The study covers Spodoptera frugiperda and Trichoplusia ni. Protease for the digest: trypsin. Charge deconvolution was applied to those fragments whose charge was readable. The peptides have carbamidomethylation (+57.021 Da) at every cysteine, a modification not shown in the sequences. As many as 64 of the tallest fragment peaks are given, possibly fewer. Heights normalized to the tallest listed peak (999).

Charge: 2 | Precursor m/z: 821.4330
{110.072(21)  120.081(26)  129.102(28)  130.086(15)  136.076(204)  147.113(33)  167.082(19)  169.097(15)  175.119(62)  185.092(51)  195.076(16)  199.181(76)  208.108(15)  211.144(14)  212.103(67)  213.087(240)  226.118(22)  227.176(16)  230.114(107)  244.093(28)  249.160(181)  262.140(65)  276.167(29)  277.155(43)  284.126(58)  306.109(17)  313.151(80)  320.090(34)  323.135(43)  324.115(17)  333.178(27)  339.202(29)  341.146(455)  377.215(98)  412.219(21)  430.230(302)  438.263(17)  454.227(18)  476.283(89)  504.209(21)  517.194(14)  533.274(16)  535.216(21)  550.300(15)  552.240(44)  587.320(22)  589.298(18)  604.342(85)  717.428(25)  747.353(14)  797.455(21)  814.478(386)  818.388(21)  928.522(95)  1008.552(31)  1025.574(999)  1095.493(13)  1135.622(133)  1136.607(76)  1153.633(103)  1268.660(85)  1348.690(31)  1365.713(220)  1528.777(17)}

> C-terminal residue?
Arginine, R.

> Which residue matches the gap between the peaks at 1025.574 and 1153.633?
The distance between the peaks is 128.059, which fits the residue mass of glutamine (Q), 128.059.

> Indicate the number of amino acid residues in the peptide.
Its length is 14 residues.

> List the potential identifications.
LYPDQPNPLQVTTR (confidence 99%)

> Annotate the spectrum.
imm(Y) 136.076; y1 175.119; int PD-CO 185.092; int PL 211.144; int PN 212.103; int PD 213.087; int QP 226.118; int DQ 244.093; a2 249.160; y2 276.167; b2 277.155; int PLQ 339.202; int PDQ 341.146; y3 377.215; int QVTT 430.230; y4 476.283; int YPDQ 504.209; int PNPLQ 550.300; int PDQPN 552.240; y5-NH3 587.320; y5 604.342; y6 717.428; y7-NH3 797.455; y7 814.478; y8 928.522; y9-NH3 1008.552; y9 1025.574; y10-H2O 1135.622; y10-NH3 1136.607; y10 1153.633; y11 1268.660; b12-H2O 1348.690; y12 1365.713; y13 1528.777